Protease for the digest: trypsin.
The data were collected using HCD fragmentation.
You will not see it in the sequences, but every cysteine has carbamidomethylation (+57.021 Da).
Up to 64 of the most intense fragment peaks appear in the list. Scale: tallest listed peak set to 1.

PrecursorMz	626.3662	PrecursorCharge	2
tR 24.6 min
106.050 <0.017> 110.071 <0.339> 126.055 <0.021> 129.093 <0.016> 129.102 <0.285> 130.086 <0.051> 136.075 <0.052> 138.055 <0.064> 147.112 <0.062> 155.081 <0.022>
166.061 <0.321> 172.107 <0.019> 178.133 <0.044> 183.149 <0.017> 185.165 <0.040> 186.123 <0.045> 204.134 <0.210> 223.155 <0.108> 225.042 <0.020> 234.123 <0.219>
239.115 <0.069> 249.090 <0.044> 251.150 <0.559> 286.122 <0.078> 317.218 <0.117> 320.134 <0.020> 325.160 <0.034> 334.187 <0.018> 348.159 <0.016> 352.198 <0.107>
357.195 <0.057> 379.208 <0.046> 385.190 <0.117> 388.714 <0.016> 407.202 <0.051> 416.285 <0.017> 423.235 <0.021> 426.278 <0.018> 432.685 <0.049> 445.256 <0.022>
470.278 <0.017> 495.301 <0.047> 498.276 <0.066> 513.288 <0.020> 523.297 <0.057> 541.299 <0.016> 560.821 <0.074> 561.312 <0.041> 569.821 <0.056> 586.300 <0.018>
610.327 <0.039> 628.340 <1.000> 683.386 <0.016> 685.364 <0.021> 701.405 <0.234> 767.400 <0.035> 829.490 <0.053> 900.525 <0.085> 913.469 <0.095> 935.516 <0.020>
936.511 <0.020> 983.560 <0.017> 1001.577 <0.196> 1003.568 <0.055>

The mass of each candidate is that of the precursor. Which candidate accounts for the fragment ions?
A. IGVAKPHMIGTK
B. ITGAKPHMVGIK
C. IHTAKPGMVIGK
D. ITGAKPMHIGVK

C - IHTAKPGMVIGK.

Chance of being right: 0.99
Peak identities: 147.112 [y(1)+ +K], 204.134 [y(2)+ +G], 317.218 [y(3)+ +I], 416.285 [y(4)+ +V], 701.405 [y(7)+ +PGM], 829.490 [y(8)+ +K], 900.525 [y(9)+ +A], 1001.577 [y(10)+ +T], 569.821 [y(11)++ +H], 251.150 [b(2)+ +IH], 352.198 [b(3)+ +T], 423.235 [b(4)+ +A], 935.516 [b(9)+], 129.102 [y(1)-H2O+], 130.086 [y(1)-NH3+], 186.123 [y(2)-H2O+], 983.560 [y(10)-H2O+], 560.821 [y(11)-H2O++], 561.312 [y(11)-NH3++], 334.187 [b(3)-H2O+], 223.155 [a(2)+], 155.081 [int PG], 239.115 [int HT], 286.122 [int PGM], 385.190 [int PGMV], 498.276 [int PGMVI], 110.071 [Imm-H], 936.511 [b(9)+ 13C]